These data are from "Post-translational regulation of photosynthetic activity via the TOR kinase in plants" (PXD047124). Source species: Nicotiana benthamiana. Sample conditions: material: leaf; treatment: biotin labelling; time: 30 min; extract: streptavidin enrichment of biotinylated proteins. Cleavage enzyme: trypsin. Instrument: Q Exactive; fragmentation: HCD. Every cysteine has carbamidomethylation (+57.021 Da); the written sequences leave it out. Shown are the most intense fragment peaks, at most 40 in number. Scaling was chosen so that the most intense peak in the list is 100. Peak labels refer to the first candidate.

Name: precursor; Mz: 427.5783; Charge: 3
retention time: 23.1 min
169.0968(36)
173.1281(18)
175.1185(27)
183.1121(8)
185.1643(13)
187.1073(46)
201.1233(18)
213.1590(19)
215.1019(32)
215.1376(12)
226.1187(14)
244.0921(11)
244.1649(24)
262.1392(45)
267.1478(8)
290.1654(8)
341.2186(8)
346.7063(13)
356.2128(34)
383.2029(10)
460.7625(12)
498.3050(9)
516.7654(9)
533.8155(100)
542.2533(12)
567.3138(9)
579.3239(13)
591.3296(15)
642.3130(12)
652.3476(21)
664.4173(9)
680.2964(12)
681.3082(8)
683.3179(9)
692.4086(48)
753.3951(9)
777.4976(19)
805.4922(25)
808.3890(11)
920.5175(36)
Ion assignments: 262.1392 y2 +DK; 533.8155 y9 2+; 356.2128 y9 3+; 591.3296 y10 2+ +D; 215.1019 b2 +VD; 187.1073 a2; 383.2029 internal PER; 579.3239 internal PERPV; 692.4086 internal PERPVL
Candidate: VDPERPVLIDK
Estimated confidence: 90%
Runners-up: none close
Modified residues: none | Chemical formula: C57H97N15O18 | Mass error: -0.4 ppm | Share of listed intensity explained: 43% | Cleavages seen: 3 of 10 | Order not shown by the fragments: P3-I9, D10-K11